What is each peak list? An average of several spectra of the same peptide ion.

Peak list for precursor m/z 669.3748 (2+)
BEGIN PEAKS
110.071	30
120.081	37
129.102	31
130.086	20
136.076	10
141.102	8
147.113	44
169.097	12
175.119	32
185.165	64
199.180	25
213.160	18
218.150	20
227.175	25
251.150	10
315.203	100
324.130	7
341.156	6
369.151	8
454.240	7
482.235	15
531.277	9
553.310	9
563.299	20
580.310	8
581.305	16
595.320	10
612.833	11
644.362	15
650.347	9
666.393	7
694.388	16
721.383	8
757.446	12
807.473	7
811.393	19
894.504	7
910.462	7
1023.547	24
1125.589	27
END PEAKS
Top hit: LVGSSHLLTDPAK
Certainty: 99%
Chemical formula: C59H100N16O19; Explained intensity: 77%; Source protein: Quinone-dependent D-lactate dehydrogenase (dld, P06149); Location: 19-31
Annotation:
* 110.071 = immonium H
* 129.102 = y1-H2O
* 130.086 = y1-NH3
* 141.102 = int(PA-CO)
* 147.113 = y1
* 169.097 = int(PA)
* 185.165 = a2
* 199.180 = int(LL-CO)
* 213.160 = b2
* 218.150 = y2
* 227.175 = int(LL)
* 251.150 = int(HL)
* 315.203 = y3
* 369.151 = int(GSSH)
* 531.277 = y5
* 553.310 = a6
* 563.299 = y11²⁺
* 581.305 = b6
* 612.833 = y12²⁺
* 644.362 = y6
* 666.393 = a7
* 694.388 = b7
* 757.446 = y7
* 807.473 = b8
* 894.504 = y8
* 1023.547 = b10
* 1125.589 = y11

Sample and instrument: The sample material stems from Escherichia coli. MS/MS fragmentation: HCD.